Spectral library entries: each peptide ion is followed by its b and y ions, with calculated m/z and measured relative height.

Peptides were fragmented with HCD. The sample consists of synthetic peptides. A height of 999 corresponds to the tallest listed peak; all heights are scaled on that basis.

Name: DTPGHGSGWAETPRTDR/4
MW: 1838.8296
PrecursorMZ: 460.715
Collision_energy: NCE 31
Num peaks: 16
175.119 326 y1
217.082 291 b2
322.677 17 y5^2
373.201 240 y6^2
437.723 134 y7^2
473.241 486 y8^2
490.568 762 y13^3
509.575 245 y14^3
541.926 999 y15^3
566.281 98 y9^2
594.791 160 y10^2
638.307 261 y11^2
666.818 950 y12^2
725.329 74 b14^2
735.348 95 y13^2
763.858 174 y14^2

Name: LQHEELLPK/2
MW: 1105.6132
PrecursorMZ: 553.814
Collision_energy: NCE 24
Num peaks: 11
147.113 95 y1
242.150 449 b2
244.166 626 y2
357.250 115 y3
379.209 127 b3
433.243 999 y7^2
497.272 158 y8^2
637.294 123 b5
728.419 304 y6
863.462 365 b7
865.478 701 y7

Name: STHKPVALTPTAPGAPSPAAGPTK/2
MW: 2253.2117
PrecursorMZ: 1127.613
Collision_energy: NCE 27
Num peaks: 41
326.146 320 b3
345.213 67 y3
402.235 180 y4
454.241 999 b4
473.272 79 y5
544.309 19 y6
551.294 33 b5
641.362 168 y7
650.362 140 b6
651.364 35 b13^2
721.399 128 b7
728.394 24 y8
825.446 263 y9
834.483 333 b8
891.481 27 b19^2
896.484 26 y10
900.996 47 y20^2
926.999 18 b20^2
935.531 479 b9
953.505 18 y11
955.510 27 b21^2
965.044 185 y21^2
1032.584 25 b10
1033.573 153 y22^2
1050.558 518 y12
1054.560 44 b23^2
1121.595 57 y13
1133.631 31 b11
1204.668 252 b12
1222.643 26 y14
1301.721 28 b13
1319.695 643 y15
1420.743 279 y16
1429.780 102 b15
1533.827 129 y17
1604.864 108 y18
1613.865 31 b17
1781.954 29 b19
1800.985 554 y20
1852.992 28 b20
1910.013 17 b21

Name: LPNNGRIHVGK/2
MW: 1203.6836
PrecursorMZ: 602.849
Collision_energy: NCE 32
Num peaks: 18
147.113 128 y1
204.134 246 y2
211.144 46 b2
303.203 177 y3
440.262 32 y4
451.751 201 b8^2
497.781 78 y9^2
501.286 87 b9^2
529.796 52 b10^2
546.307 999 y10^2
652.353 36 b6
765.437 46 b7
880.511 80 y8
902.495 158 b8
994.554 205 y9
1001.564 86 b9
1058.585 26 b10
1091.607 67 y10

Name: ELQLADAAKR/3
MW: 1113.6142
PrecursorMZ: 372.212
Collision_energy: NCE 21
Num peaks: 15
175.119 29 y1
223.148 87 y4^2
243.134 28 b2
280.661 206 y5^2
303.214 17 y2
316.180 661 y6^2
371.193 8 b3
372.722 999 y7^2
374.251 49 y3
436.751 235 y8^2
445.288 87 y4
493.293 25 y9^2
560.315 146 y5
631.352 122 y6
744.436 11 y7

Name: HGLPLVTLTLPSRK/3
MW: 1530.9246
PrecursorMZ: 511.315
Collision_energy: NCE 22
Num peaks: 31
147.113 6 y1
195.088 34 b2
244.153 55 y4^2
300.695 57 y5^2
308.172 42 b3
309.192 32 b6^2
351.219 144 y6^2
359.716 138 b7^2
390.246 13 y3
405.224 7 b4
407.761 207 y7^2
416.258 114 b8^2
458.285 419 y8^2
466.782 342 b9^2
487.299 999 y4
507.819 26 y9^2
518.309 134 b5
523.324 20 b10^2
600.383 203 y5
612.887 89 y11^2
617.377 193 b6
669.429 31 y12^2
693.417 24 b13^2
697.940 144 y13^2
701.430 446 y6
718.425 161 b7
814.515 82 y7
831.509 50 b8
915.562 106 y8
932.556 60 b9
1045.641 9 b10

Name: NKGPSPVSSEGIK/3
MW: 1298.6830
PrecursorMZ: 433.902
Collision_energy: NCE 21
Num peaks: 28
147.113 17 y1
242.629 22 b5^2
243.145 18 b2
260.197 4 y2
267.150 10 y5^2
291.156 498 b6^2
300.167 10 b3
310.666 65 y6^2
317.218 35 y3
340.690 75 b7^2
384.206 28 b8^2
397.219 11 b4
408.727 390 y8^2
446.261 26 y4
452.243 10 y9^2
484.251 350 b5
500.769 3 y10^2
529.280 23 y11^2
533.293 110 y5
581.304 22 b6
593.327 29 y12^2
620.325 999 y6
680.373 39 b7
719.393 161 y7
767.405 5 b8
816.446 63 y8
903.478 4 y9
1040.501 2 b11

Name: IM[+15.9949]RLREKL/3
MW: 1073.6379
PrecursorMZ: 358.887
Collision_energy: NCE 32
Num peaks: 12
132.102 589 y1
260.197 110 y2
261.127 15 b2
329.716 38 y5^2
343.710 124 b5^2
389.239 63 y3
407.767 145 y6^2
408.231 203 b6^2
472.279 210 b7^2
481.284 999 y7^2
545.341 162 y4
658.425 189 y5

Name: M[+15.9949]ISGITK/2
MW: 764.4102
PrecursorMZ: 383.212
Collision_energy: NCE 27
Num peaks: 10
147.113 314 y1
248.160 466 y2
253.153 15 y5^2
261.127 108 b2
348.159 40 b3
361.245 17 y3
405.180 20 b4
418.266 135 y4
505.298 999 y5
618.382 173 y6

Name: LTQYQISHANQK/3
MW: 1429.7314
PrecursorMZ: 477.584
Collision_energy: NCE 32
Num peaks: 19
147.113 836 y1
195.111 186 y3^2
215.139 650 b2
275.171 116 y2
389.214 261 y3
399.217 263 y7^2
460.251 432 y4
463.246 140 y8^2
506.261 154 b4
544.778 899 y9^2
578.791 130 b10^2
597.310 614 y5
608.807 353 y10^2
634.320 186 b5
659.331 955 y11^2
684.342 999 y6
797.426 765 y7
925.485 319 y8
1088.548 320 y9

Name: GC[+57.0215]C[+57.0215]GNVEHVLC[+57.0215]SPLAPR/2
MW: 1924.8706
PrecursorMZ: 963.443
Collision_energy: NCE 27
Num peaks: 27
175.119 94 y1
272.172 440 y2
343.209 191 y3
378.090 62 b3
553.346 382 y5
575.313 73 y10^2
640.378 265 y6
648.223 177 b6
689.369 65 y12^2
746.390 58 y13^2
774.901 100 y14^2
777.265 90 b7
800.408 436 y7
854.917 332 y15^2
913.492 999 y8
934.932 112 y16^2
1012.561 433 y9
1013.393 512 b9
1126.477 245 b10
1149.620 652 y10
1278.662 536 y11
1286.507 87 b11
1373.540 121 b12
1377.731 108 y12
1491.774 61 y13
1583.676 57 b14
1654.714 211 b15

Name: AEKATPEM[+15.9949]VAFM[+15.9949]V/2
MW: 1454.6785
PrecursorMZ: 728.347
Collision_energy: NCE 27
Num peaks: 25
118.086 20 y1
201.087 62 b2
265.122 999 y2
329.182 70 b3
400.219 173 b4
412.190 508 y3
437.702 96 b8^2
487.237 195 b9^2
501.267 957 b5
522.755 393 b10^2
582.296 154 y5
596.289 324 b11^2
598.320 21 b6
669.807 314 b12^2
727.362 68 b7
729.331 48 y6
858.374 13 y7
874.398 139 b8
955.426 655 y8
973.466 275 b9
1044.503 466 b10
1056.474 41 y9
1191.571 461 b11
1255.606 27 y11
1338.607 20 b12

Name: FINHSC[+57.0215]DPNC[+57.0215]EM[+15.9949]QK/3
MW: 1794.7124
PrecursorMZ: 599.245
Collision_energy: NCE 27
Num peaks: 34
147.113 78 y1
261.160 121 b2
275.171 54 y2
300.150 12 b5^2
356.144 107 y5^2
375.203 12 b3
380.166 25 b6^2
413.165 22 y6^2
422.207 125 y3
437.679 462 b7^2
461.691 999 y7^2
486.206 85 b8^2
512.262 55 b4
519.205 39 y8^2
543.227 115 b9^2
551.249 225 y4
599.294 144 b5
623.242 92 b10^2
642.736 12 y10^2
687.764 25 b11^2
711.266 526 y11^2
711.280 526 y5
759.324 106 b6
768.287 280 y12^2
824.829 64 y13^2
825.311 300 b13^2
825.323 300 y6
874.351 972 b7
922.376 296 y7
971.404 39 b8
1037.403 31 y8
1085.447 92 b9
1197.433 13 y9
1284.465 20 y10